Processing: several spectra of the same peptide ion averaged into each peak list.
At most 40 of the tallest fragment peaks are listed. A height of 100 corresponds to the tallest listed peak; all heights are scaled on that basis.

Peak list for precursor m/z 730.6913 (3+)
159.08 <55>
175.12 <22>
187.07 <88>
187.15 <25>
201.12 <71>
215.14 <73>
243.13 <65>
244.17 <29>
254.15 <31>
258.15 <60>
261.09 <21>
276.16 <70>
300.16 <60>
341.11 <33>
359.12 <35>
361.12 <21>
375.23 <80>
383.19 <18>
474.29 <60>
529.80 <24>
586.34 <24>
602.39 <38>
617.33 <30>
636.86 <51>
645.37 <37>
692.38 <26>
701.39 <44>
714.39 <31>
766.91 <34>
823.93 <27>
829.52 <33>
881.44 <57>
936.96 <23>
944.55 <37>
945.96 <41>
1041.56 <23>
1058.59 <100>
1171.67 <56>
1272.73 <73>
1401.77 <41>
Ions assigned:
- 276.16: y2+ +EK
- 375.23: y3+ +V
- 474.29: y4+ +V
- 602.39: y5+ +K
- 829.52: y7+ +NL
- 944.55: y8+ +D
- 1058.59: y9+ +N
- 529.80: y9++
- 1171.67: y10+ +L
- 586.34: y10++
- 1272.73: y11+ +T
- 636.86: y11++
- 1401.77: y12+ +E
- 701.39: y12++
- 766.91: y13++ +M
- 823.93: y14++ +N
- 881.44: y15++ +D
- 945.96: y16++ +E
- 187.07: b2+ +AD
- 300.16: b3+ +L
- 258.15: y2-H2O+
- 1041.56: y9-NH3+
- 692.38: y12-H2O++
- 936.96: y16-H2O++
- 159.08: a2+
- 187.15: int(TL-CO)
- 215.14: int(TL)
- 243.13: int(LE)
- 261.09: int(ME)
- 341.11: int(EDN-H2O)
- 359.12: int(EDN)
- 361.12: int(DNM)
Assignment: ADLEDNMETLNDNLKVVEK
Certainty: 99%
Not ruled out: none
Mods: none
Backbone bonds with an ion: 15 of 18
Stretches of unproven order: A1-D2, N13-L14, E18-K19

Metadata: The specimen is from Escherichia coli. Precursors were fragmented using HCD.